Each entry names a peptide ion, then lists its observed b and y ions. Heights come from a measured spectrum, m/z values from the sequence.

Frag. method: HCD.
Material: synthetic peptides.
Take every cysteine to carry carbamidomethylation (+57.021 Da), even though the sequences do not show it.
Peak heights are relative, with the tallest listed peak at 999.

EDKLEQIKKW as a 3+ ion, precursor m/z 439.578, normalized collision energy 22
'205.097' '182' <y1>
'351.719' '91' <y5(2+)>
'416.240' '91' <y6(2+)>
'461.287' '182' <y3>
'472.782' '272' <y7(2+)>
'536.829' '363' <y8(2+)>
'556.819' '999' <b9(2+)>
'574.371' '182' <y4>
'594.343' '182' <y9(2+)>

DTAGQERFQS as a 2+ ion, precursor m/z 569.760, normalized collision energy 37
'106.050' '60' <y1>
'217.082' '430' <b2>
'234.108' '40' <y2>
'288.119' '30' <b3>
'345.140' '40' <b4>
'381.177' '20' <y3>
'473.199' '10' <b5>
'537.278' '200' <y4>
'666.321' '370' <y5>
'758.343' '110' <b7>
'794.379' '210' <y6>
'851.401' '999' <y7>
'905.411' '140' <b8>
'922.438' '679' <y8>
'1033.470' '30' <b9>

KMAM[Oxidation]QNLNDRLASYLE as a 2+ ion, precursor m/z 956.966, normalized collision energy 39
'148.060' '483' <y1>
'260.143' '387' <b2>
'261.145' '580' <y2>
'331.180' '387' <b3>
'609.790' '97' <b10(2+)>
'720.317' '97' <b6>
'745.366' '129' <b13(2+)>
'833.401' '97' <b7>
'851.462' '999' <y7>
'966.489' '258' <y8>
'1080.532' '483' <y9>
'1193.616' '354' <y10>
'1307.659' '258' <y11>
'1435.718' '161' <y12>

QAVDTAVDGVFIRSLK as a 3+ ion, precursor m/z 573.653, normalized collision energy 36
'147.113' '200' <y1>
'200.103' '160' <b2>
'299.171' '60' <b3>
'308.711' '10' <y5(2+)>
'347.229' '50' <y3>
'382.245' '150' <y6(2+)>
'431.779' '20' <y7(2+)>
'460.290' '240' <y8(2+)>
'503.330' '170' <y4>
'517.803' '180' <y9(2+)>
'567.338' '210' <y10(2+)>
'586.283' '20' <b6>
'602.856' '170' <y11(2+)>
'616.414' '300' <y5>
'653.380' '140' <y12(2+)>
'710.893' '200' <y13(2+)>
'760.428' '70' <y14(2+)>
'763.482' '999' <y6>
'862.551' '130' <y7>
'919.572' '659' <y8>
'1034.599' '869' <y9>
'1133.668' '190' <y10>
'1204.705' '80' <y11>
'1305.753' '20' <y12>